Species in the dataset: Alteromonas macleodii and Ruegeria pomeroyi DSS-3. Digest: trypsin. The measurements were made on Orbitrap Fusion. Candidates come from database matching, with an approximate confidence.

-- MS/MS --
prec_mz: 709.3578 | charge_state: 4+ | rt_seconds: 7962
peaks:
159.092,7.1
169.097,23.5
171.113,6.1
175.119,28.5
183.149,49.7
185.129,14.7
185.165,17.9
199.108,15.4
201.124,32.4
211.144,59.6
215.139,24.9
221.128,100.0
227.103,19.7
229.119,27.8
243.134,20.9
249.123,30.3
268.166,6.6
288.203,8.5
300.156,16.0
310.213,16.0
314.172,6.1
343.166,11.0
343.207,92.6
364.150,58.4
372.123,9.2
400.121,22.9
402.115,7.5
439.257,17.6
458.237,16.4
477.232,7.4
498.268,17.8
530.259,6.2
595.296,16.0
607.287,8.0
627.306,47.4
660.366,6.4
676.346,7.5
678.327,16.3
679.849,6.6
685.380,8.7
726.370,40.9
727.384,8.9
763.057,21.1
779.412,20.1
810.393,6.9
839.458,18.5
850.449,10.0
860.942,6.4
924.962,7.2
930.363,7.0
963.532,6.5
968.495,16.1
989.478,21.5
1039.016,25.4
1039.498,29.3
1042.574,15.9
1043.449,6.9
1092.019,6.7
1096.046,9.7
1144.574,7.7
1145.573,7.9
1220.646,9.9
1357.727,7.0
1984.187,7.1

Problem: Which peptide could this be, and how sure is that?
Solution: TFDLAPLVEEYAQHGEALAALHDPAR - 99%

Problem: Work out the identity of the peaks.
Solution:
169.10 int(AP)
175.12 y1+
183.15 int(PL-CO)
185.13 int(LA)
201.12 int(DL-CO)
211.14 int(PL)
221.13 a2+
229.12 int(DL)
249.12 b2+
300.16 int(DLA)
310.21 int(PLV)
314.17 int(EAL)
343.21 y3+
364.15 b3+
439.26 int(PLVE)
458.24 y4+
477.23 b4+
530.26 b5-H2O+
595.30 y5+
627.31 b6-H2O+
763.06 y21+++
779.41 y7+
839.46 b8-H2O+
850.45 y8+
924.96 y17++
963.53 y9+
968.50 b9-H2O+
989.48 y18++
1039.02 y19++
1220.65 y12+

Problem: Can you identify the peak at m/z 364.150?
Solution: m/z 364.150 is identified as b3+, representing the first 3 residues (TFD), charge 1+.